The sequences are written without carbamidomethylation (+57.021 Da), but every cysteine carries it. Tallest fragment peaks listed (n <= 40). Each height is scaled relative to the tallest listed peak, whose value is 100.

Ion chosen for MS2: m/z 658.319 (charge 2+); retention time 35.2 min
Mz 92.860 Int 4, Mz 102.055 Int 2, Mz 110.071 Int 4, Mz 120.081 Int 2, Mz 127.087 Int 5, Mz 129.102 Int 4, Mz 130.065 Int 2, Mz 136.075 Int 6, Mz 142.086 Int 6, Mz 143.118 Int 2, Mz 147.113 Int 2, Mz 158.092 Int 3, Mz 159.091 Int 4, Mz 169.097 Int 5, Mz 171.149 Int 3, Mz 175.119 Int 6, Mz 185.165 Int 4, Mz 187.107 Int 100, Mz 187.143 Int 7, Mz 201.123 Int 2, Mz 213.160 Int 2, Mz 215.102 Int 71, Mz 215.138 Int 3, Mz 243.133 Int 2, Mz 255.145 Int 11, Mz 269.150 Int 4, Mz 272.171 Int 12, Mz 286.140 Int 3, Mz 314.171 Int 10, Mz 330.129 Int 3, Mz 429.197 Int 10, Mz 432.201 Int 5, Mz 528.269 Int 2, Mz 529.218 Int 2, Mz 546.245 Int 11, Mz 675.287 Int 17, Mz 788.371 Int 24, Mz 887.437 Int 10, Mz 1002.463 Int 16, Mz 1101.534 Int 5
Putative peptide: DVVDVLENCPR
How sure: secure
Mods: only the fixed ones
Formula: C54H90N16O20S
Matched intensity: 83%
Cleavages seen: 9 of 10
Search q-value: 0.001
Precursor neutral mass: 1314.623 Da
Stretches of unproven order: D1-V2
Matched peaks:
102.055	imm. E
158.092	y1-NH3
175.119	y1
185.165	internal VL-CO
187.107	a2
213.160	internal VL
215.102	b2
215.138	internal LE-CO
243.133	internal LE
255.145	y2-NH3
272.171	y2
314.171	b3
429.197	b4
432.201	y3
528.269	b5
529.218	y4-NH3
546.245	y4
675.287	y5
788.371	y6
887.437	y7
1002.463	y8
1101.534	y9

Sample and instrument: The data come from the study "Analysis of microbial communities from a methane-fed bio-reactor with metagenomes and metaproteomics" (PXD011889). Conditions of this sample: organism: bioreactor microbial community (Methylocystis, Pseudoxanthomonas, Meiothermus); treatment: methane with selenate as electron acceptor. The proteins were cleaved with trypsin. Mass spectrometer: Q Exactive Plus. Fragmentation method: HCD.